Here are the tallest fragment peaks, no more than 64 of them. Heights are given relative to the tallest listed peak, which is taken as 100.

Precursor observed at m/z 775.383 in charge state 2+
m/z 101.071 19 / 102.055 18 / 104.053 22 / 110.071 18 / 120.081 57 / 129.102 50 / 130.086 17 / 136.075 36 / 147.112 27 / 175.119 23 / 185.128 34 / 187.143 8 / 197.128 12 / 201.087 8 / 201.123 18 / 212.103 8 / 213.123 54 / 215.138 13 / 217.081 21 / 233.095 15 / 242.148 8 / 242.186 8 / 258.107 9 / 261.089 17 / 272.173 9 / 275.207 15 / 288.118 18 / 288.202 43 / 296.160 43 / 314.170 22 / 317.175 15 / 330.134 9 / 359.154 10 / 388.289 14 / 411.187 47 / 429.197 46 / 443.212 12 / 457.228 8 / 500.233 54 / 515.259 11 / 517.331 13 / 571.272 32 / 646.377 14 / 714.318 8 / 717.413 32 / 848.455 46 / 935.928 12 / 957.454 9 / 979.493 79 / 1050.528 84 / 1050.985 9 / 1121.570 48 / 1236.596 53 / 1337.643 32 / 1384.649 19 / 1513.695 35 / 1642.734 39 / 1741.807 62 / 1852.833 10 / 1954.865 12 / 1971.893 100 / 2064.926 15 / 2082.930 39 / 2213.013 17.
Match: [Formyl]-AITDAAMMAEELKK - fairly high, 90%
Molecular formula: C65H112N16O23S2; Matched intensity: 59%; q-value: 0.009; Observed mass: 1548.751 Da; Residues the ladder does not order: A1-I2
Fragment assignments: 102.06 imm E, 104.05 imm M, 129.10 y1-H2O, 130.09 y1-NH3, 147.11 y1, 185.13 a2, 187.14 internal IT-CO, 197.13 internal IT-H2O, 201.09 internal AE, 213.12 b2, 215.14 internal IT, 217.08 internal TD, 242.19 internal LK, 258.11 internal DAA, 275.21 y2, 288.12 internal TDA, 296.16 b3-H2O, 314.17 b3, 359.15 internal TDAA, 388.29 y3, 411.19 b4-H2O, 429.20 b4, 443.21 internal AEEL, 500.23 b5, 517.33 y4, 571.27 b6, 646.38 y5, 717.41 y6, 848.46 y7, 979.49 y8, 1050.53 y9, 1121.57 y10, 1236.60 y11, 1337.64 y12

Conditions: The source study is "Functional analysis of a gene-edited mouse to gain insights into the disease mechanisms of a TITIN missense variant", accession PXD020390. Organism: Mus musculus. Sample conditions: material: heart. The proteins underwent trypsin digestion. The data come from Q Exactive.